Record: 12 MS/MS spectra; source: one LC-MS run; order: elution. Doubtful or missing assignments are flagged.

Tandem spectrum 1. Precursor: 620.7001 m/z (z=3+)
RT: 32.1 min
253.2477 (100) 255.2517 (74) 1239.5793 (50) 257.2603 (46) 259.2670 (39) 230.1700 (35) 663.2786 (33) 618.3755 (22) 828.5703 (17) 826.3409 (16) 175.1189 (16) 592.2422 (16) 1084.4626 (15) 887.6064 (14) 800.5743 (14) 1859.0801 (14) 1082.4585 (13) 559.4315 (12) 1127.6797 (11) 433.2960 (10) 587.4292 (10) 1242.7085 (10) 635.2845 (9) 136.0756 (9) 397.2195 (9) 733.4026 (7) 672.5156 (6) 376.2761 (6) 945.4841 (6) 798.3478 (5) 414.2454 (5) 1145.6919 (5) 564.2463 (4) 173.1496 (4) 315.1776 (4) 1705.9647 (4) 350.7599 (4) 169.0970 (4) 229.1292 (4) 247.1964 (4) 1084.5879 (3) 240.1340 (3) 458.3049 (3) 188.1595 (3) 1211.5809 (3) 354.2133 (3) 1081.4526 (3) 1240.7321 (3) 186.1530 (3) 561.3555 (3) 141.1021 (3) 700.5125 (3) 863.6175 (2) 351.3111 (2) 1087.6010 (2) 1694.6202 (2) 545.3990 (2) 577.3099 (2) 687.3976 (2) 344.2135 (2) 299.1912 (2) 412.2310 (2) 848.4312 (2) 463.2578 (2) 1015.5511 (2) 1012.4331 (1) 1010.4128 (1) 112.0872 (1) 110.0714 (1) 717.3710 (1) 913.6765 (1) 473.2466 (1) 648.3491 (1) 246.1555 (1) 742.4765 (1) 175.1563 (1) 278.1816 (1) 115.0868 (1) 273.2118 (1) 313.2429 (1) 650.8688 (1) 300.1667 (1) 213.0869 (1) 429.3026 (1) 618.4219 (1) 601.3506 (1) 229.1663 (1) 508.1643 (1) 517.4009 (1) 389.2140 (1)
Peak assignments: whole tag 230.1700 | b(2) 2+ 350.7599 | y(1) 376.2761 | y(2) 433.2960 | b(4) 2+ 458.3049 | y(7) 2+ 473.2466 | a(1) 559.4315 | y(3) 561.3555 | b(1) 587.4292 | y(4)-NH3 601.3506 | y(4) 618.3755 | a(2) 672.5156 | b(2) 700.5125 | y(5) 733.4026 | a(3) 800.5743 | b(3) 828.5703 | y(6) 848.4312 | y(7) 945.4841 | b(6) 1127.6797 | b(7) 1242.7085
Interpretation: [TMT6plex]-K[TMT6plex]LQSPDDGQGK[TMT6plex] (fair)

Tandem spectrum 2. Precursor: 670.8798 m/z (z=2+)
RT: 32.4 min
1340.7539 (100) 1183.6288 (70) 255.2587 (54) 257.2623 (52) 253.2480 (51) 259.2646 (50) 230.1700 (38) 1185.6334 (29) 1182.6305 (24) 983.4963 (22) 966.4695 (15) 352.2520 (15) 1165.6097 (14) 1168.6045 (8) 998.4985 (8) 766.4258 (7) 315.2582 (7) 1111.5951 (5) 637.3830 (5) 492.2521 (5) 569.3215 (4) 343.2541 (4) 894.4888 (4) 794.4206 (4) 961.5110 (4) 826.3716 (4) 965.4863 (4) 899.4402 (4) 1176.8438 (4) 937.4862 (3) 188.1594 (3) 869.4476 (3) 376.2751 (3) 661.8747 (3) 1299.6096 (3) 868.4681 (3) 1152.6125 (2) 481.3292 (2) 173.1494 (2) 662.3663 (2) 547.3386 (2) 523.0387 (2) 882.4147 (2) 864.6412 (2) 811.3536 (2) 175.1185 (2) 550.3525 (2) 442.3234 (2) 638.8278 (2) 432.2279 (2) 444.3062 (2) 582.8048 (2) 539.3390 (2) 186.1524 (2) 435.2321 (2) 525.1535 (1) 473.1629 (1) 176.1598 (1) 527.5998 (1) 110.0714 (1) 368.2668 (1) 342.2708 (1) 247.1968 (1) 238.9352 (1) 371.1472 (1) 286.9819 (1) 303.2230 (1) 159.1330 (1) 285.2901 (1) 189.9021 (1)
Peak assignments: whole tag 230.1700 | a(1) 315.2582 | b(1) 343.2541 | y(1) 376.2751 | b(2) 442.3234 | b(3)-NH3 539.3390 | y(3) 547.3386 | prec-H2O 2+ 661.8747 | prec-NH3 2+ 662.3663 | a(5) 766.4258 | b(5) 794.4206 | y(6)-NH3 882.4147 | y(6) 899.4402 | a(7) 937.4862 | b(7) 965.4863 | y(7) 998.4985 | prec 1340.7539
Interpretation: [TMT6plex]-IVNSEGNK[TMT6plex], carrying a sodium ion in place of a proton (+21.982 Da) at an undetermined site (speculative)

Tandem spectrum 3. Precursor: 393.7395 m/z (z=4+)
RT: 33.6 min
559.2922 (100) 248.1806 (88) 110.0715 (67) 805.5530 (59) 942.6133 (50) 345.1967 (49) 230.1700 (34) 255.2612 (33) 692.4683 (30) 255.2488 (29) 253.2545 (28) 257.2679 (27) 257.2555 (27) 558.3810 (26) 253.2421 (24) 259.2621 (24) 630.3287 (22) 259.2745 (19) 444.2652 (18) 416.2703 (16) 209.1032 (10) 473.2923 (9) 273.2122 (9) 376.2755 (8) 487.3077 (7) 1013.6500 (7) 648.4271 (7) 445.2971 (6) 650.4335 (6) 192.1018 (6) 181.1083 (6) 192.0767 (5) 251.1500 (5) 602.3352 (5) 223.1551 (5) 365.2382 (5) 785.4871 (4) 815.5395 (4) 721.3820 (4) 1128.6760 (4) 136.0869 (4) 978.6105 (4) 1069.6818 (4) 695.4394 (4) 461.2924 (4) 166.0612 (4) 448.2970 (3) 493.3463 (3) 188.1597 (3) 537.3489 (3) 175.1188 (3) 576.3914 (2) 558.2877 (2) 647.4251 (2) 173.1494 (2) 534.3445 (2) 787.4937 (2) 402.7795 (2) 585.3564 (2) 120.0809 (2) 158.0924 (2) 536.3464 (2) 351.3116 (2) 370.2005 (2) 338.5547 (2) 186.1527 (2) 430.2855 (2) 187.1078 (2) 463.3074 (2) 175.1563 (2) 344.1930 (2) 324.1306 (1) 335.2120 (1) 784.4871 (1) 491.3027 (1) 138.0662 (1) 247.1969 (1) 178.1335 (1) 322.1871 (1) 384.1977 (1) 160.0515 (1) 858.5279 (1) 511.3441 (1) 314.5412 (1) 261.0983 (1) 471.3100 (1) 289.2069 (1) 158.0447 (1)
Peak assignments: imm. H 110.0715 | y(1)-NH3 158.0924 | y(1) 175.1188 | whole tag 230.1700 | int. AHL 322.1871 | int. DAH 324.1306 | b(1) 345.1967 | b(5) 2+ 384.1977 | a(2) 416.2703 | b(2) 444.2652 | int. LSK[TMT6plex] 558.3810 | b(3) 559.2922 | a(4) 602.3352 | b(4) 630.3287 | int. HLSK[TMT6plex] 695.4394
Interpretation: [TMT6plex]-DVDAHLSK[TMT6plex]AR as its M+2 isotope (good)
Formula: C62[13C]8H118N18[15N]2O20
Share of listed intensity explained: 35%

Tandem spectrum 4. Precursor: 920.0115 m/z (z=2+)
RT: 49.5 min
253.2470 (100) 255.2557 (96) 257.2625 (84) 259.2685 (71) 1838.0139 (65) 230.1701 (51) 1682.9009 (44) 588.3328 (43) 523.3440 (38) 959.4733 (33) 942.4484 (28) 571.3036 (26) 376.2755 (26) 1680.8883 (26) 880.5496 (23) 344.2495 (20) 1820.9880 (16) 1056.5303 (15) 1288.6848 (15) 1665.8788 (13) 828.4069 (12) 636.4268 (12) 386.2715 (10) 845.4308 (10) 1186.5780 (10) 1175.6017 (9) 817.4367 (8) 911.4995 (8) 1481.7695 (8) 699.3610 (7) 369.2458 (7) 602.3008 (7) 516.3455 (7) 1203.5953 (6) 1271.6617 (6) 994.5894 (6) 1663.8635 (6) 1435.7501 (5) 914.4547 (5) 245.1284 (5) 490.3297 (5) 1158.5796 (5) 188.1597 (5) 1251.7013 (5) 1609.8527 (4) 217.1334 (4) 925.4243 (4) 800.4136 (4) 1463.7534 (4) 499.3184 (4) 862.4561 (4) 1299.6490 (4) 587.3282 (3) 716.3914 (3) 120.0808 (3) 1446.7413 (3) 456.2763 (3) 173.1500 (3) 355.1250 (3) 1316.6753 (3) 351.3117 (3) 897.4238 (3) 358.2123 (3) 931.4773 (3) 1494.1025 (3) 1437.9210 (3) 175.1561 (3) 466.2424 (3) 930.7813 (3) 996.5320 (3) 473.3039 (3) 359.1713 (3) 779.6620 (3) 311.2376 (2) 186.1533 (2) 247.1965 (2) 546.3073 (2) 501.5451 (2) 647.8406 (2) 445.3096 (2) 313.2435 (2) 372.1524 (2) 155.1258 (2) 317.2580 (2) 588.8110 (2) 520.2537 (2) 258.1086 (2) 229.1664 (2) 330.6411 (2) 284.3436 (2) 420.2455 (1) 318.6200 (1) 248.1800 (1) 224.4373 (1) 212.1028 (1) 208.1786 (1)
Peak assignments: imm. F 120.0808 | whole tag 230.1701 | int. PFI 358.2123 | int. NPF 359.1713 | int. QEN 372.1524 | y(1) 376.2755 | b(1) 386.2715 | a(2) 445.3096 | b(2)-NH3 456.2763 | b(2) 473.3039 | b(7)-NH3 2+ 520.2537 | y(2) 523.3440 | b(3)-NH3 571.3036 | b(3) 588.3328 | b(8) 2+ 602.3008 | y(3) 636.4268 | b(4)-NH3 699.3610 | b(4) 716.3914 | a(5) 817.4367 | b(5)-NH3 828.4069 | b(5) 845.4308 | y(5) 880.5496 | prec-NH3 2+ 911.4995 | a(6) 931.4773 | b(6)-NH3 942.4484 | b(6) 959.4733 | y(6) 994.5894 | b(7) 1056.5303 | a(8) 1175.6017 | b(8)-NH3 1186.5780 | b(8) 1203.5953 | y(8) 1251.7013 | a(9) 1288.6848 | b(9)-NH3 1299.6490 | b(9) 1316.6753 | y(10)-H2O 1435.7501 | b(10) 1463.7534
Interpretation: [TMT6plex]-RSDQENPFIFK[TMT6plex] (firm)
Formula: C78[13C]8H133N19[15N]2O23
Share of listed intensity explained: 40%
Termini: one end was not made by the enzyme

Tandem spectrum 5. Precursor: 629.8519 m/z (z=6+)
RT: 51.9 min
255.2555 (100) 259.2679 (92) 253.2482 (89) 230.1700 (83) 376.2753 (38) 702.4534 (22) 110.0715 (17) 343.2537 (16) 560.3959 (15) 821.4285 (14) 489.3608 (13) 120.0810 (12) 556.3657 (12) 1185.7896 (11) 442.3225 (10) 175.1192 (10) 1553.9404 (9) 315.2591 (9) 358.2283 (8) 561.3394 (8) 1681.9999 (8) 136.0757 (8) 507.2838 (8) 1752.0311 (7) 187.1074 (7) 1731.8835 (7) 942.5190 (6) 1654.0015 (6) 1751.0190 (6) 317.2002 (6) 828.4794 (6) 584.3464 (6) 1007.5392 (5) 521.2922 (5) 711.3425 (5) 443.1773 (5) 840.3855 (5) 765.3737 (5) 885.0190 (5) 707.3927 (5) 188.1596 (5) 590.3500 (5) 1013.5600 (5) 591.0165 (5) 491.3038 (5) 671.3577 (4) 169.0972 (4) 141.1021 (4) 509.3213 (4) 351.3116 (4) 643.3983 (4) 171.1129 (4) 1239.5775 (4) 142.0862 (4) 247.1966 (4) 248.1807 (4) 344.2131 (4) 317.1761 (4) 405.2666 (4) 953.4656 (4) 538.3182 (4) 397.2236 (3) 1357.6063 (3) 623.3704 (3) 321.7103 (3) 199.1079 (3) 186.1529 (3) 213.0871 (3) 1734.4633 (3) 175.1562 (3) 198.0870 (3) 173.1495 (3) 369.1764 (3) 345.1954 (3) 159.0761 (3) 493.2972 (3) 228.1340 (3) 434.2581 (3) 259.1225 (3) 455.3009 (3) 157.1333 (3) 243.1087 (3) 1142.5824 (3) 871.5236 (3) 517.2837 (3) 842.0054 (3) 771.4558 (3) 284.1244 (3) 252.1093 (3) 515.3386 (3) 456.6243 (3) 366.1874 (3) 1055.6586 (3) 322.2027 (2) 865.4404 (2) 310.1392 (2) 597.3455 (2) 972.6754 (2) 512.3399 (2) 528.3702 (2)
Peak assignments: imm. H 110.0715 | whole tag 230.1700 | y(1) 376.2753 | b(5) 3+ 405.2666 | b(7) 3+ 456.6243 | y(2) 489.3608 | y(3) 560.3959 | b(9) 3+ 561.3394 | b(10) 3+ 590.3500 | b(11) 3+ 623.3704 | b(2) 702.4534 | b(10) 2+ 885.0190 | b(8) 1553.9404 | a(9) 1654.0015 | b(9) 1681.9999 | b(10)-H2O 1751.0190 | b(10)-H2O 13C 1752.0311
Interpretation: [TMT6plex]-K[TMT6plex]DGPK[TMT6plex]PGWQSVPTEDPAVQDAANHAIK[TMT6plex] as its M+1 isotope (tentative) / [TMT6plex]-K[TMT6plex]DGPK[TMT6plex]PGWQSVPTEDPAVQDAAN[Deamidated]HAIK[TMT6plex] (speculative) / [TMT6plex]-K[TMT6plex]DGPK[TMT6plex]PGWQSVPTEDPAVQ[Deamidated]DAANHAIK[TMT6plex] (speculative)
A deamidated peptide is hard to tell from a heavier isotope of the unmodified one.

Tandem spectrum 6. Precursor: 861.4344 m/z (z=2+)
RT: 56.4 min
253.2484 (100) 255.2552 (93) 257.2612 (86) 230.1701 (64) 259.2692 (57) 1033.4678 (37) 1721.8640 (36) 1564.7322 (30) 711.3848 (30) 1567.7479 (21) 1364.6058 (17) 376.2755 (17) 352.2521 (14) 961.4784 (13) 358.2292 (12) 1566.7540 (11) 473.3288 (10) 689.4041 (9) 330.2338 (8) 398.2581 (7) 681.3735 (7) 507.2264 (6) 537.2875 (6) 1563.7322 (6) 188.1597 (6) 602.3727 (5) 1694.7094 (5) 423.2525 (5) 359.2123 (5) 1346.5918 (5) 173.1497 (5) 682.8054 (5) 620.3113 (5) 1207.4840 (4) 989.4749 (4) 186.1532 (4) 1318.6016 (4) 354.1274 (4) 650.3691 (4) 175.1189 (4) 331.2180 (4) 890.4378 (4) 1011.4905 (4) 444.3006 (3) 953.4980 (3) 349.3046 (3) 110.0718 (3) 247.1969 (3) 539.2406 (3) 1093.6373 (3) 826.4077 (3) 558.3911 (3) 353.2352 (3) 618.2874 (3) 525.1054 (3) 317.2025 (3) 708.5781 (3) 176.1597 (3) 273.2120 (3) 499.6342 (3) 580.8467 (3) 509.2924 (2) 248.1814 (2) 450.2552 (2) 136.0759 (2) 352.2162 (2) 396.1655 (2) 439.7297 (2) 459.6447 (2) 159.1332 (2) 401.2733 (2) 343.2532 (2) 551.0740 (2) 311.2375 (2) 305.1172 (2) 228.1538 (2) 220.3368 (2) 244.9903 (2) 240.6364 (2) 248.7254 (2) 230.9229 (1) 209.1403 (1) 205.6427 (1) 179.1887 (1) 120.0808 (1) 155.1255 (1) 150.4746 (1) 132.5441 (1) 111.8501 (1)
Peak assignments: imm. Y 136.0759 | whole tag 230.1701 | a(1) 330.2338 | b(1) 358.2292 | y(1) 376.2755 | b(2) 507.2264 | y(3) 602.3727 | b(3) 620.3113 | y(4) 689.4041 | y(5) 826.4077 | y(6) 989.4749 | b(6) 1033.4678 | a(9) 1318.6016 | b(9) 1346.5918 | prec 1721.8640
Interpretation: [TMT6plex]-QC[Methylthio]LIYDSPEK[TMT6plex] with a sodium ion in place of a proton (+21.982 Da) (unlocalised) (tentative)

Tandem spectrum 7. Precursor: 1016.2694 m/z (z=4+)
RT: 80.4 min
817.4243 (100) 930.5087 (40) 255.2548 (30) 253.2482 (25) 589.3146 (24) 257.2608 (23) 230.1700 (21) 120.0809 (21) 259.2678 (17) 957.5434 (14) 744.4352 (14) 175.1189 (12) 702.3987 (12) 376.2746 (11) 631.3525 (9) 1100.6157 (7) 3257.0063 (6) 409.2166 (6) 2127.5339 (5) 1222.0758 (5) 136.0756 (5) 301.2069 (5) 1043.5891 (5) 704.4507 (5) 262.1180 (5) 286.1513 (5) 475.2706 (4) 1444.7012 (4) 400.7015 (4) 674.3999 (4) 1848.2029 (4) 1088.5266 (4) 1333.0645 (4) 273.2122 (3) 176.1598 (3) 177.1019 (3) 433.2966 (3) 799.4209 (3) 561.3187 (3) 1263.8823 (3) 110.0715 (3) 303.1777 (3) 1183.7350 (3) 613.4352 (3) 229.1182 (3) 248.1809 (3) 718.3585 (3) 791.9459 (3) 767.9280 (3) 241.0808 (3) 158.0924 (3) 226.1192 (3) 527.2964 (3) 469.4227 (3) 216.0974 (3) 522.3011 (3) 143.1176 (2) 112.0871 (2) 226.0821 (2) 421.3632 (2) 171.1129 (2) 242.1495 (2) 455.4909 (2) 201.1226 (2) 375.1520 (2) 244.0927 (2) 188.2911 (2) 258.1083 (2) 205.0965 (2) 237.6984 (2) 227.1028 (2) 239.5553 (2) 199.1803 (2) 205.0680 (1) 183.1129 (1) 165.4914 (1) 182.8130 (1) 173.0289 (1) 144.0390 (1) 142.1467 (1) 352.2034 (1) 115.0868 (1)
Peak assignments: imm. R-NH3 112.0871 | imm. F 120.0809 | int. LG-CO 143.1176 | y(1)-NH3 158.0924 | int. LG 171.1129 | y(1) 175.1189 | int. GF-CO 177.1019 | int. IS-H2O 183.1129 | int. IS 201.1226 | int. GF 205.0965 | int. SQ 216.0974 | int. EN-H2O 226.0821 | int. LD 229.1182 | whole tag 230.1700 | int. QI 242.1495 | int. EN 244.0927 | int. NF 262.1180 | a(1) 273.2122 | y(2)-NH3 286.1513 | b(1) 301.2069 | y(2) 303.1777 | b(3) 475.2706 | y(4)-NH3 527.2964 | a(4) 561.3187 | b(4) 589.3146 | y(5) 631.3525 | a(5) 674.3999 | b(5) 702.3987 | y(6) 744.4352 | b(6)-H2O 799.4209 | b(6) 817.4243 | b(7) 930.5087 | y(8) 957.5434 | b(8) 1043.5891 | b(9) 1100.6157 | y(21)-NH3 2+ 1222.0758 | y(13) 1444.7012
Interpretation: [TMT6plex]-ASSNLDLLGFGINAENNQRNFLAGDEDNVISQIQR (good)
Formula: C170[13C]4H278N51[15N]O60
Share of listed intensity explained: 62%

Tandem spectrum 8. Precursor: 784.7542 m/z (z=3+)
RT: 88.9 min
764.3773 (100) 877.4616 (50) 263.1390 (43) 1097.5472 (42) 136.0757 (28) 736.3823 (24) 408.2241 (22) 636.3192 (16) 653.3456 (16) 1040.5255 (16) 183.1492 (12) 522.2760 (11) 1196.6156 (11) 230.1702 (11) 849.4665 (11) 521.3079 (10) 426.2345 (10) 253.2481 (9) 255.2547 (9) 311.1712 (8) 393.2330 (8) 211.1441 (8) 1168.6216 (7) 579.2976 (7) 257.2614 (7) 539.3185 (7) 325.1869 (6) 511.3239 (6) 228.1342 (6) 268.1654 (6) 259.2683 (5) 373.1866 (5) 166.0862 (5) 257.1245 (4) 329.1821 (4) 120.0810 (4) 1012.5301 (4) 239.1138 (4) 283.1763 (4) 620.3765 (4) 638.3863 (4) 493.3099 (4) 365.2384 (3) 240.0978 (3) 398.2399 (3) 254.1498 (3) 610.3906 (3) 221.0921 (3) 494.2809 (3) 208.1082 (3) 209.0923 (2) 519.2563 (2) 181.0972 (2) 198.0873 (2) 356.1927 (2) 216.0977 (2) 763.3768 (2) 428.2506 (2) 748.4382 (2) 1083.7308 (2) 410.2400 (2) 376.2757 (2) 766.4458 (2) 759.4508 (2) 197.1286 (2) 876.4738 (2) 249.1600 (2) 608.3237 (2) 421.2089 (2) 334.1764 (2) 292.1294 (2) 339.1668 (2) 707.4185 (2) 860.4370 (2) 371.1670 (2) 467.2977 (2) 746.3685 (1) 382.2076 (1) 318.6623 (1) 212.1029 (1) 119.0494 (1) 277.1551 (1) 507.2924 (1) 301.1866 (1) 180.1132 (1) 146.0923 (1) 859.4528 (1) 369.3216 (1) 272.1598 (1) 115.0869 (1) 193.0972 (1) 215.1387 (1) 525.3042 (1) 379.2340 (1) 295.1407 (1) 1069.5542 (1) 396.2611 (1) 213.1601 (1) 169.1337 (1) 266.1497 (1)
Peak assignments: imm. F 120.0810 | imm. Y 136.0757 | y(1) 166.0862 | int. VP-CO 169.1337 | int. PL-CO 183.1492 | int. YG-CO 193.0972 | int. VP 197.1286 | int. GGT-H2O 198.0873 | int. PL 211.1441 | int. IV 213.1601 | int. TI 215.1387 | int. GGT 216.0977 | int. YG 221.0921 | int. VQ 228.1342 | whole tag 230.1702 | int. IY-CO 249.1600 | int. GVP 254.1498 | int. QQ 257.1245 | y(2) 263.1390 | int. PLG 268.1654 | int. GTI 272.1598 | int. IY 277.1551 | int. PLGG 325.1869 | int. LGGT 329.1821 | int. IYG 334.1764 | int. VQQ 356.1927 | a(1) 365.2384 | y(3)-H2O 373.1866 | b(1) 393.2330 | int. PLGGT 426.2345 | a(2) 494.2809 | y(4) 519.2563 | b(2) 522.2760 | int. PLGGTI 539.3185 | b(3) 579.2976 | a(4) 608.3237 | b(4) 636.3192 | a(5) 736.3823 | b(5)-H2O 746.3685 | b(5) 764.3773 | a(6) 849.4665 | b(6)-H2O 859.4528 | b(6)-NH3 860.4370 | b(6) 877.4616 | a(7) 1012.5301 | b(7) 1040.5255 | a(8) 1069.5542 | b(8) 1097.5472 | a(9) 1168.6216 | b(9) 1196.6156
Interpretation: [TMT6plex]-YEGGQIYGVPLGGTIVQQPF (firm)
Formula: C107[13C]4H167N24[15N]O31
Share of listed intensity explained: 74%
Termini: one end was not made by the enzyme

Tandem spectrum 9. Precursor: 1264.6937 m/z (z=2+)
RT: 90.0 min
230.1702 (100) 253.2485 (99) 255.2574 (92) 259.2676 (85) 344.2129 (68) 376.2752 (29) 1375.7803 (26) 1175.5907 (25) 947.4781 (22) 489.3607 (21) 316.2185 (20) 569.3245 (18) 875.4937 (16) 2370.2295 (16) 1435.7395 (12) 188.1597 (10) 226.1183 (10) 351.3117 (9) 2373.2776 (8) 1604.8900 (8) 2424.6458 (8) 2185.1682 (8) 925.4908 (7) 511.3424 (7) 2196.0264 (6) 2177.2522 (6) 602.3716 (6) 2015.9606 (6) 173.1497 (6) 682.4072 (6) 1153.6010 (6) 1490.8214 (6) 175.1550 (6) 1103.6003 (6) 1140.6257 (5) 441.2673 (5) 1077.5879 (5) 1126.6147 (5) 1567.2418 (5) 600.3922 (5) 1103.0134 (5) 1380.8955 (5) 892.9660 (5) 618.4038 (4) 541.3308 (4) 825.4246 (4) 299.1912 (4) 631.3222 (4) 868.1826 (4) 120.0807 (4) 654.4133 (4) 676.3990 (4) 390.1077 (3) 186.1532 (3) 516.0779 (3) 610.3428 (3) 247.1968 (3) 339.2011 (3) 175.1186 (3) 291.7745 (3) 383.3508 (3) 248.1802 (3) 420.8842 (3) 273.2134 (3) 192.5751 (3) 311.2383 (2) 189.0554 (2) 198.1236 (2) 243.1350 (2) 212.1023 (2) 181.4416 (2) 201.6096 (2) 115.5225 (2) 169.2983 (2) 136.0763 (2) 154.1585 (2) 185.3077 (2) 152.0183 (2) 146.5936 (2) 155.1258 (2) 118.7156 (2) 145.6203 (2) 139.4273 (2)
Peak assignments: imm. F 120.0807 | imm. Y 136.0763 | whole tag 230.1702 | a(1) 316.2185 | int. PQL 339.2011 | b(1) 344.2129 | y(1) 376.2752 | b(2) 441.2673 | y(2) 489.3607 | a(3) 541.3308 | b(3) 569.3245 | y(3)-H2O 600.3922 | y(3) 618.4038 | a(4) 654.4133 | b(4) 682.4072 | b(6) 925.4908 | b(8) 1175.5907 | b(10) 1435.7395 | y(10) 1490.8214 | y(16) 2185.1682
Interpretation: [TMT6plex]-NPQLQDLDIFVNYVEIK[TMT6plex] + a sodium ion in place of a proton (+21.982 Da) (site open) (good)

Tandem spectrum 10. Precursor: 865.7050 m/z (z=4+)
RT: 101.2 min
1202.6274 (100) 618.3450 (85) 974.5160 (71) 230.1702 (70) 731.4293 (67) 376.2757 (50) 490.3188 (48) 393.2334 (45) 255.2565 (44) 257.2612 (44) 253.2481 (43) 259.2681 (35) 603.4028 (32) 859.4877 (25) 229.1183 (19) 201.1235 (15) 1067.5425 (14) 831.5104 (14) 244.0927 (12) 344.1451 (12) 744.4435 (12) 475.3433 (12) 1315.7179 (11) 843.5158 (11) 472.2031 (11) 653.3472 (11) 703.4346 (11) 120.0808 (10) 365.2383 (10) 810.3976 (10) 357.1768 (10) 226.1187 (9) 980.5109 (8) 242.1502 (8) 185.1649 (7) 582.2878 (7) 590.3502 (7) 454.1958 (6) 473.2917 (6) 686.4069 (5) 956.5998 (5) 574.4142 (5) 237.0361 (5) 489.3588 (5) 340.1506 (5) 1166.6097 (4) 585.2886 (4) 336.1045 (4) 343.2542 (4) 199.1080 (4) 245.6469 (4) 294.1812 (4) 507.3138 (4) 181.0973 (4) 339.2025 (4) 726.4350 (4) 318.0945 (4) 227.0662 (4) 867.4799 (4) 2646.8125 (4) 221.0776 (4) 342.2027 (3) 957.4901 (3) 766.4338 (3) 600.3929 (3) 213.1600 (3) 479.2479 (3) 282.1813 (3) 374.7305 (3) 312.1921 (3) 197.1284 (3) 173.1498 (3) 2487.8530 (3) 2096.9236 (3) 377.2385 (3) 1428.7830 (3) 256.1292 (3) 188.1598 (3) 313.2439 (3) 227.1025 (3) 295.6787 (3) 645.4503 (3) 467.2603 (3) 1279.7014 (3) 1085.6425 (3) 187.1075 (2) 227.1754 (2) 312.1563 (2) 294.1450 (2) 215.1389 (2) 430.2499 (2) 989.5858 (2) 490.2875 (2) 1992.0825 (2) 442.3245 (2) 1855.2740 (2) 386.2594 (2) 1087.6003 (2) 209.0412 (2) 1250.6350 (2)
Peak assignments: none
Interpretation: no confident match

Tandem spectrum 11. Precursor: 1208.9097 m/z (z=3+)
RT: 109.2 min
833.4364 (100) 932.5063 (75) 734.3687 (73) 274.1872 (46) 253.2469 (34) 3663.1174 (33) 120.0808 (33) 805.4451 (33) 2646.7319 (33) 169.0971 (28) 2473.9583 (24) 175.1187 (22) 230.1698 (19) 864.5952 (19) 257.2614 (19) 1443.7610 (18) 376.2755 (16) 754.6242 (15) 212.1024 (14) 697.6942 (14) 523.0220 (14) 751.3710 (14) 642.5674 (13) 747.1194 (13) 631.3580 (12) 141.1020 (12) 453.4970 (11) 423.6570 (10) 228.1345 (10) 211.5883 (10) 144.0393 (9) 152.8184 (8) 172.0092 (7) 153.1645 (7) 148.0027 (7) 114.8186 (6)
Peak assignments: imm. F 120.0808 | int. PA-CO 141.1020 | int. PA 169.0971 | y(1) 175.1187 | int. PN 212.1024 | int. LN 228.1345 | whole tag 230.1698 | y(2) 274.1872 | b(4) 631.3580 | b(5) 734.3687 | y(6) 751.3710 | a(6) 805.4451 | b(6) 833.4364 | b(7) 932.5063
Interpretation: [+229.1629]-SVSQCVVPAFESAFDLNFTPNEFDSFQDVR (tentative)

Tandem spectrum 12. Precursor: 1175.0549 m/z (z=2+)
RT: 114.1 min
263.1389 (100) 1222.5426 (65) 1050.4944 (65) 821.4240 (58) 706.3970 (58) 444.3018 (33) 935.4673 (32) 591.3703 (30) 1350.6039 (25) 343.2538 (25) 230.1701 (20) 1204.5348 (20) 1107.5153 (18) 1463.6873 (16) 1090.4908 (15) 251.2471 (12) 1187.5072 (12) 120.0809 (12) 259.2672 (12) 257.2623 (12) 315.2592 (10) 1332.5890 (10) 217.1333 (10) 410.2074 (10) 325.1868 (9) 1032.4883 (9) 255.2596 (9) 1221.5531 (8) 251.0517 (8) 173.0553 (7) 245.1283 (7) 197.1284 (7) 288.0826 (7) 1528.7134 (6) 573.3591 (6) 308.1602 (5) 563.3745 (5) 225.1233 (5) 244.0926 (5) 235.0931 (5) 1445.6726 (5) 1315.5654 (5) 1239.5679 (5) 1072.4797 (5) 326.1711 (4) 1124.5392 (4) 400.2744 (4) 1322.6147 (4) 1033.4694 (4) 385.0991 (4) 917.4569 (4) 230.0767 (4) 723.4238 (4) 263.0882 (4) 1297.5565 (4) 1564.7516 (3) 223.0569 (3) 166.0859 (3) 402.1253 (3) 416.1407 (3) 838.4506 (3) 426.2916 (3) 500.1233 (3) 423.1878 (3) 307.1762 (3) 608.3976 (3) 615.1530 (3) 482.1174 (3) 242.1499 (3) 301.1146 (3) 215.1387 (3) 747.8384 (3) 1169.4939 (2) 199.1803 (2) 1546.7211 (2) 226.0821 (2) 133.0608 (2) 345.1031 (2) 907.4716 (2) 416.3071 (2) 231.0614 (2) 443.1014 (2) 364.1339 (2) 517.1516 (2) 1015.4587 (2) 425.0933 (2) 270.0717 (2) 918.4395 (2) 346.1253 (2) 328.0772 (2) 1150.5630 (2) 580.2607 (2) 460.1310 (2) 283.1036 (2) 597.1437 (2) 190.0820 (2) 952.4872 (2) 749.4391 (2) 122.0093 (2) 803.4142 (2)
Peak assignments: imm. F 120.0809 | y(1) 166.0859 | int. DG 173.0553 | int. LT-H2O 197.1284 | int. LT 215.1387 | int. TC[+45.9877]-CO 223.0569 | int. DN 230.0767 | whole tag 230.1701 | int. DD 231.0614 | int. C[+45.9877]I-CO 235.0931 | int. QL 242.1499 | int. DQ 244.0926 | y(2)-H2O 245.1283 | int. TC[+45.9877] 251.0517 | int. C[+45.9877]I 263.0882 | y(2) 263.1389 | int. DGD 288.0826 | int. GDQ 301.1146 | a(1) 315.2592 | b(1) 343.2538 | int. DDN 345.1031 | int. LTC[+45.9877]-H2O 346.1253 | int. LTC[+45.9877] 364.1339 | int. DNDG 402.1253 | y(3) 410.2074 | int. DGDQ 416.1407 | a(2) 416.3071 | b(2)-H2O 426.2916 | b(2) 444.3018 | int. DDND 460.1310 | a(3) 563.3745 | b(3)-H2O 573.3591 | b(3) 591.3703 | b(4) 706.3970 | b(5)-H2O 803.4142 | b(5) 821.4240 | a(6) 907.4716 | b(6)-H2O 917.4569 | b(6)-NH3 918.4395 | b(6) 935.4673 | b(7)-H2O 1032.4883 | b(7)-NH3 1033.4694 | b(7) 1050.4944 | b(8)-NH3 1090.4908 | b(8) 1107.5153 | b(9)-H2O 1204.5348 | b(9) 1222.5426 | a(10) 1322.6147 | b(10)-H2O 1332.5890 | b(10) 1350.6039 | b(11)-H2O 1445.6726 | b(11) 1463.6873 | b(12)-H2O 1546.7211
Interpretation: [+229.1629]-LTFDDNDGDQLTC[+45.9877]IIFPF (good)

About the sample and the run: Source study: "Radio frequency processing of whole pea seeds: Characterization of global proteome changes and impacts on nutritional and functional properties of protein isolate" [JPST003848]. The sample derives from Lathyrus oleraceus subsp. oleraceus. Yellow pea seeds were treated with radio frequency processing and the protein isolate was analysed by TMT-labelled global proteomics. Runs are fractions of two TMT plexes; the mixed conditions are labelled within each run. Conditions of this sample: material: seed protein isolate. Proteins were cut into peptides with trypsin. The instrument was Q Exactive.